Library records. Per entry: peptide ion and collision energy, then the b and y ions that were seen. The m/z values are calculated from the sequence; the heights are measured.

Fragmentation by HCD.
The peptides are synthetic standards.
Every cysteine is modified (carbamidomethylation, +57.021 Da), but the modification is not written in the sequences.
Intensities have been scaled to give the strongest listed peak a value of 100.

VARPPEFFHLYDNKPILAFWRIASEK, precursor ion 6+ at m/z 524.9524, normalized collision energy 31
147.113 / 49% y1
171.113 / 9% b2
261.163 / 5% b5 2+
276.155 / 8% y2
325.685 / 4% b6 2+
327.214 / 16% b3
363.187 / 17% y3
399.219 / 7% b7 2+
434.225 / 10% y4
445.248 / 6% y7 2+
472.753 / 3% b8 2+
518.782 / 23% y8 2+
541.283 / 48% b9 2+
547.309 / 8% y5
554.301 / 100% y9 2+
572.295 / 8% b14 3+
597.825 / 43% b10 2+
604.646 / 7% b15 3+
610.843 / 80% y10 2+
642.340 / 7% b16 3+
650.362 / 38% b6
651.019 / 30% y16 3+
679.356 / 18% b11 2+
703.410 / 43% y6
736.870 / 68% b12 2+
793.891 / 22% b13 2+
797.430 / 17% b7
857.939 / 12% b14 2+
889.489 / 12% y7
944.499 / 24% b8
1036.557 / 11% y8
1081.558 / 5% b9
1107.595 / 22% y9
1220.679 / 5% y10

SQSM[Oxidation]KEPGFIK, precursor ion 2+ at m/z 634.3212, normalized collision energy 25
147.113 / 47% y1
216.098 / 50% b2
260.197 / 30% y2
303.130 / 9% b3
407.265 / 5% y3
450.165 / 8% b4
464.287 / 2% y4
483.260 / 8% y8 2+
504.726 / 16% b9 2+
526.776 / 80% y9 2+
561.268 / 9% b10 2+
561.340 / 100% y5
578.260 / 12% b5
590.805 / 10% y10 2+
690.382 / 24% y6
707.303 / 69% b6
818.477 / 17% y7
861.377 / 6% b8
965.512 / 13% y8
1008.445 / 35% b9
1052.544 / 53% y9
1121.530 / 37% b10

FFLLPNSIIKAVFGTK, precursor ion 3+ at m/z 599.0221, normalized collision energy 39
147.113 / 84% y1
248.160 / 13% y2
295.144 / 83% b2
305.182 / 25% y3
408.228 / 17% b3
452.250 / 30% y4
551.319 / 16% y5
589.351 / 14% y11 2+
622.356 / 37% y6
637.877 / 100% y12 2+
694.419 / 24% y13 2+
750.451 / 48% y7
863.535 / 52% y8
976.619 / 25% y9
1063.651 / 33% y10
1177.694 / 16% y11
1274.747 / 22% y12

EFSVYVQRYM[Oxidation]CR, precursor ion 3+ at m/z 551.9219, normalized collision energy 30
175.119 / 2% y1
277.118 / 2% b2
335.150 / 1% y2
401.178 / 4% y5 2+
465.208 / 13% y6 2+
514.742 / 32% y7 2+
596.273 / 100% y8 2+
645.248 / 1% y4
645.808 / 18% y9 2+
689.324 / 53% y10 2+
762.858 / 3% y11 2+

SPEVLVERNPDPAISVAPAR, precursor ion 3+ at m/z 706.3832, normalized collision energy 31
175.119 / 18% y1
185.092 / 7% b2
314.135 / 5% b3
343.209 / 17% y3
413.203 / 10% b4
414.246 / 33% y4
441.264 / 29% y9 2+
513.314 / 29% y5
526.287 / 9% b5
600.346 / 99% y6
682.376 / 13% y13 2+
713.430 / 46% y7
746.897 / 42% y14 2+
784.468 / 18% y8
796.431 / 65% y15 2+
852.973 / 82% y16 2+
881.520 / 100% y9
902.507 / 22% y17 2+
1236.622 / 11% b11

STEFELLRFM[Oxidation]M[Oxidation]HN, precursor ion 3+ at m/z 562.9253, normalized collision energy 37
133.061 / 30% y1
189.087 / 100% b2
270.120 / 92% y2
318.130 / 12% b3
417.155 / 14% y3
434.184 / 10% y6 2+
490.726 / 17% y7 2+
547.268 / 27% y8 2+
611.789 / 31% y9 2+
635.810 / 6% b10 2+
685.323 / 36% y10 2+
709.328 / 28% b11 2+
749.844 / 21% y11 2+
867.360 / 6% y6
980.444 / 5% y7

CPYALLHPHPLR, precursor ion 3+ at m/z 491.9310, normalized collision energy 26
175.119 / 11% y1
258.091 / 10% b2
261.661 / 4% y4 2+
310.187 / 62% y5 2+
378.717 / 14% y6 2+
385.256 / 33% y3
421.154 / 16% b3
428.213 / 7% b7 2+
435.259 / 15% y7 2+
491.801 / 100% y8 2+
522.315 / 8% y4
527.319 / 48% y9 2+
545.269 / 6% b9 2+
605.275 / 6% b5
608.851 / 90% y10 2+
619.367 / 67% y5
650.337 / 3% b11 2+
657.378 / 50% y11 2+
718.359 / 16% b6
756.426 / 9% y6
855.418 / 13% b7

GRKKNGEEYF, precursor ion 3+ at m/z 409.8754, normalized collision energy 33
166.086 / 100% y1
214.130 / 7% b2
321.196 / 4% b6 2+
329.150 / 4% y2
342.225 / 7% b3
385.717 / 23% b7 2+
450.238 / 53% b8 2+
470.320 / 8% b4
531.770 / 17% b9 2+
584.363 / 3% b5
641.384 / 4% b6
770.427 / 12% b7
899.469 / 12% b8

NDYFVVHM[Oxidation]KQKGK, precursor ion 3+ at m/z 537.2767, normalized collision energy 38
147.113 / 34% y1
204.134 / 97% y2
230.077 / 100% b2
332.229 / 39% y3
368.213 / 7% y6 2+
393.140 / 37% b3
436.742 / 82% y7 2+
460.288 / 22% y4
486.276 / 63% y8 2+
535.811 / 56% y9 2+
588.383 / 33% y5
609.345 / 63% y10 2+
690.876 / 18% y11 2+
735.418 / 28% y6
748.390 / 5% y12 2+
872.477 / 29% y7
971.545 / 15% y8
1070.614 / 5% y9

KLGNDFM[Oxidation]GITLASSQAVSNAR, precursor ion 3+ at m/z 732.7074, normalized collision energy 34
175.119 / 100% y1
242.186 / 7% b2
246.156 / 14% y2
447.231 / 35% y4
546.299 / 42% y5
547.271 / 16% b10 2+
617.337 / 40% y6
675.346 / 10% b6
745.395 / 31% y7
832.427 / 26% y8
919.459 / 52% y9
990.496 / 30% y10
992.487 / 14% b9
1093.535 / 18% b10
1103.580 / 8% y11
1204.628 / 11% y12